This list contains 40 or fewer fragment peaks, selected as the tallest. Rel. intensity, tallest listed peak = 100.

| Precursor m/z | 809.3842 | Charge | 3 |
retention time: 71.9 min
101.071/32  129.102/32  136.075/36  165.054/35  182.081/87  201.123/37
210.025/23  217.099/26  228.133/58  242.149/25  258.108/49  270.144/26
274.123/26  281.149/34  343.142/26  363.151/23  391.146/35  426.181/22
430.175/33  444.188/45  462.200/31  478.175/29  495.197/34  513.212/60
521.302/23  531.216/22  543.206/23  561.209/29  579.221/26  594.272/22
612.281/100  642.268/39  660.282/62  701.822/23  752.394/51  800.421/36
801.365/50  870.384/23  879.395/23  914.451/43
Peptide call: VQC(cam)DARAIGSASEGAQSSLQEVY, good, 90%
Mods: carbamidomethylation on C3
Chemical formula: C99H160N30O39S
Explained intensity: 32%
Cleavages seen: 6 of 22
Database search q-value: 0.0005
Protein match: Proteasome subunit alpha type-5 (PSMA5, P28066)
Neutral mass: 2425.131 Da
Residues the ladder does not order: V1-Q2, C3-A7, G9-G14, A15-E21
Fragment annotation:
101.071/32(Imm-Q)  129.102/32(n/a)  136.075/36(Imm-Y)  165.054/35(n/a)  182.081/87(y1)  201.123/37(n/a)
210.025/23(n/a)  217.099/26(n/a)  228.133/58(b2)  242.149/25(int(AIG))  258.108/49(int(EGA))  270.144/26(n/a)
274.123/26(n/a)  281.149/34(y2)  343.142/26(n/a)  363.151/23(n/a)  391.146/35(n/a)  426.181/22(n/a)
430.175/33(n/a)  444.188/45(n/a)  462.200/31(n/a)  478.175/29(n/a)  495.197/34(n/a)  513.212/60(n/a)
521.302/23(n/a)  531.216/22(n/a)  543.206/23(n/a)  561.209/29(n/a)  579.221/26(n/a)  594.272/22(n/a)
612.281/100(n/a)  642.268/39(n/a)  660.282/62(n/a)  701.822/23(b14^2)  752.394/51(n/a)  800.421/36(n/a)
801.365/50(b7)  870.384/23(n/a)  879.395/23(b18-18^2)  914.451/43(b8)

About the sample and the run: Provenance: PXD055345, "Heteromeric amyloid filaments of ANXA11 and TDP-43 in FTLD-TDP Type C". Sample species: Homo sapiens. Digestion protease: chymotrypsin. Recorded with HCD fragmentation (instrument: Q Exactive Plus).